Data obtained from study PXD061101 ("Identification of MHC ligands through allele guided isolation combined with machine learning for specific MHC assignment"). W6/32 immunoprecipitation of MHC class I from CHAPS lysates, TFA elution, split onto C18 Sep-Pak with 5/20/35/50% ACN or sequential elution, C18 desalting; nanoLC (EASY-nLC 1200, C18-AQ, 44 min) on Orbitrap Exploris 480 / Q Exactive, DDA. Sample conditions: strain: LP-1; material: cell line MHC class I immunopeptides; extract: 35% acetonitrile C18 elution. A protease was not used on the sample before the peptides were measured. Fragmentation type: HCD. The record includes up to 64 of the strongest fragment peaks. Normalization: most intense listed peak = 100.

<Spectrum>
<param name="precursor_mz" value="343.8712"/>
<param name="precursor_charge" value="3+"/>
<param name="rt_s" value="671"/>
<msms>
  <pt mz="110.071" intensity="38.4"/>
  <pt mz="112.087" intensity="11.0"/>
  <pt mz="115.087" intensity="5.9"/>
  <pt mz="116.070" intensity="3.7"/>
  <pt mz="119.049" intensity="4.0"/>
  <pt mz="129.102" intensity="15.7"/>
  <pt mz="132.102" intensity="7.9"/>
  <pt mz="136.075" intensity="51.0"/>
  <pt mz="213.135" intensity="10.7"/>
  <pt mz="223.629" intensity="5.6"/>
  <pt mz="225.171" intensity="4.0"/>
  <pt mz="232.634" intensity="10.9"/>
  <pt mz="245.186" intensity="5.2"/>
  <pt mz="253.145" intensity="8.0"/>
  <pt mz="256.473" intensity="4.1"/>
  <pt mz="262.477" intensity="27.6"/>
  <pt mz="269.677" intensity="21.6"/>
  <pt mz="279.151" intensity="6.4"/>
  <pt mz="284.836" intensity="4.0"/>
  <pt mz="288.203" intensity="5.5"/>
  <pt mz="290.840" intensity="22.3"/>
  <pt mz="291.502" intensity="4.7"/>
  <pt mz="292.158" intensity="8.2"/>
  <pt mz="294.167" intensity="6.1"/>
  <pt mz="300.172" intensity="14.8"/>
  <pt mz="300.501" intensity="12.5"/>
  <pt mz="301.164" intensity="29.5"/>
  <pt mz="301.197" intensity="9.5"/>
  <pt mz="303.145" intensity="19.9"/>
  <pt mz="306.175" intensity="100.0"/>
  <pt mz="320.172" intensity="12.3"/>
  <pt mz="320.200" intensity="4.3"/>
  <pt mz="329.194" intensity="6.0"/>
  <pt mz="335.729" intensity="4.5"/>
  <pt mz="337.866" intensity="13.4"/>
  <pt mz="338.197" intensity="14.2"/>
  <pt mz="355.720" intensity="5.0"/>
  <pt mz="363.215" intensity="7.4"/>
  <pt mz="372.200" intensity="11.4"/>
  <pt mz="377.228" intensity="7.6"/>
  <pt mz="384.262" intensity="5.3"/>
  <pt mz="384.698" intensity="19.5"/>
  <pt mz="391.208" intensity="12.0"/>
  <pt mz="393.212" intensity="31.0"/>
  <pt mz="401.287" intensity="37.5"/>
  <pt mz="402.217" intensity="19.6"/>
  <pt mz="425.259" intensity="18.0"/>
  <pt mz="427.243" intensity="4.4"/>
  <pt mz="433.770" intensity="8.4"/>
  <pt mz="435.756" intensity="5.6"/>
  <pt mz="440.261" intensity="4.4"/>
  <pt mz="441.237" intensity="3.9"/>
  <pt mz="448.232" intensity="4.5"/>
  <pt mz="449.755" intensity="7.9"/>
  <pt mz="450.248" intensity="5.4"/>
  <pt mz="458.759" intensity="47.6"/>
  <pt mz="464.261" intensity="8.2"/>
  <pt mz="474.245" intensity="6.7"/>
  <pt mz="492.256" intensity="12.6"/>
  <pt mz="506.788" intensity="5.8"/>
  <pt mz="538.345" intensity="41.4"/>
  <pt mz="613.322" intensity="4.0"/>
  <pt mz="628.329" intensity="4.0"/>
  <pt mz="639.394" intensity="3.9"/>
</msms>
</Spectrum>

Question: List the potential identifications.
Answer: YRATHRLL (secure, 99%)

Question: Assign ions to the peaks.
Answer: 132.10 y(1), 245.19 y(2), 401.29 y(3), 538.35 y(4), 269.68 y(4)++, 639.39 y(5), 320.20 y(5)++, 355.72 y(6)++, 433.77 y(7)++, 320.17 b(2), 391.21 b(3), 492.26 b(4), 393.21 b(6)++, 449.76 b(7)++, 384.26 y(3)-NH3, 425.26 y(7)-NH3++, 303.15 b(2)-NH3, 474.25 b(4)-H2O, 384.70 b(6)-NH3++, 441.24 b(7)-NH3++, 363.22 a(3), 464.26 a(4), 337.87 p-H2O+++, 338.20 p-NH3+++, 294.17 internal HR, 329.19 internal RAT, 110.07 imm H, 112.09 imm R-NH3, 136.08 imm Y

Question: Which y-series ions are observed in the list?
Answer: y1, y2, y3, y4, y5, y6 and y7.

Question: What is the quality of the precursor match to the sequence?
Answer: theoretical_mz=343.8699; error=+3.7 ppm.